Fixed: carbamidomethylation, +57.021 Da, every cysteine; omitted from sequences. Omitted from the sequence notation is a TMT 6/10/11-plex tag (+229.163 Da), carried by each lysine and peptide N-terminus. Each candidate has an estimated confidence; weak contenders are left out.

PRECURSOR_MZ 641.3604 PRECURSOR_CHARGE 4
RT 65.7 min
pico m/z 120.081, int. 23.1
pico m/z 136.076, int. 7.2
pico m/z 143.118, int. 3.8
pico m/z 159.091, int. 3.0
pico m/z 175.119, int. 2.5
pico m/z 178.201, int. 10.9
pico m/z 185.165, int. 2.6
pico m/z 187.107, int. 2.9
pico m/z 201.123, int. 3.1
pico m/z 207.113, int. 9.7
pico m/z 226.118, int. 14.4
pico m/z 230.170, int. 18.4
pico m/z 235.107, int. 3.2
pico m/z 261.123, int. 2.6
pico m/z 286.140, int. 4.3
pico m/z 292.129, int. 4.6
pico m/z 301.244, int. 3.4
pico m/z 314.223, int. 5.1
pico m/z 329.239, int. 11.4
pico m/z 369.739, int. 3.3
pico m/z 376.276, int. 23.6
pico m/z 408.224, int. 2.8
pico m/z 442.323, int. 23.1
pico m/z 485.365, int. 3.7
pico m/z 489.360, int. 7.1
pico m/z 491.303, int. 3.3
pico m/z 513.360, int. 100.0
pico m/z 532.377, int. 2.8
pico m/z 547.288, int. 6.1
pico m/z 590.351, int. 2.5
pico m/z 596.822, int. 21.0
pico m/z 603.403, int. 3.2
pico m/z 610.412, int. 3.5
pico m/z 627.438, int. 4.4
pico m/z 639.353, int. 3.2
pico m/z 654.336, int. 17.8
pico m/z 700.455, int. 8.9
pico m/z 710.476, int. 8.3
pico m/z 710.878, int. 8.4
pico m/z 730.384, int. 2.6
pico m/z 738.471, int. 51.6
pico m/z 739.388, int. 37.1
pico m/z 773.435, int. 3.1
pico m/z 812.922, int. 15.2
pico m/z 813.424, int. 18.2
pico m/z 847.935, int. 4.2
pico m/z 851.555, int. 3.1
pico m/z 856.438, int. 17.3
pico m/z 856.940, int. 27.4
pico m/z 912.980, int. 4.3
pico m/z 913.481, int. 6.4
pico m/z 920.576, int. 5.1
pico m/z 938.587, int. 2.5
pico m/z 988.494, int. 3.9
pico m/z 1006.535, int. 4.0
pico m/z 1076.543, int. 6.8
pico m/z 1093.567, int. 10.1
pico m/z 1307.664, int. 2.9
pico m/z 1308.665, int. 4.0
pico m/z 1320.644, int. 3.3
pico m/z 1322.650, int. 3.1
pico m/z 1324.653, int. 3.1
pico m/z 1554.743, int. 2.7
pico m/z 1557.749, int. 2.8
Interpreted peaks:
- y_1 +K, 376.28
- y_2 +R, 532.38
- y_6, 1006.54
- y_7 +S, 1093.57
- y_7++, 547.29
- y_8++ +V, 596.82
- y_9 +D, 1307.66
- y_9++, 654.34
- y_10++ +L, 710.88
- y_11++ +G, 739.39
- y_12++ +F, 812.92
- y_13++ +S, 856.44
- y_14++ +I, 912.98
- b_1 +V, 329.24
- b_2 +L, 442.32
- b_3 +A, 513.36
- b_4 +P, 610.41
- b_5 +Q, 738.47
- b_6 +I, 851.56
- b_7 +S, 938.59
- y_4-NH3, 773.44
- y_7-NH3, 1076.54
- y_11-H2O++, 730.38
- b_7-H2O, 920.58
- a_1, 301.24
- a_3, 485.37
- a_5, 710.48
- internal VS, 187.11
- internal IS, 201.12
- internal SF-CO, 207.11
- internal PQ, 226.12
- internal SF, 235.11
- internal GLD, 286.14
- internal SFG, 292.13
- immonium F, 120.08
- whole tag, 230.17
- y_12++ 13C, 813.42
- y_13++ 13C, 856.94
- y_14++ 13C, 913.48
- y_9 13C, 1308.67
Possible sequences:
1. VLAPQISFGLDVSSEEERK (very high, 99%)
Formula: C108[13C]8H190N26[15N]2O36
Mass error: +0.7 ppm
Share of listed intensity explained: 84%
Bonds covered: 15 of 18
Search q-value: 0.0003
Observed mass: 2561.412 Da
Stretches of unproven order: S14-E17

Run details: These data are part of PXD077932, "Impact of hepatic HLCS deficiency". This one is from Mus musculus. Enzyme used for proteolysis: trypsin. Fragmentation by HCD; spectra measured on Orbitrap Fusion Lumos.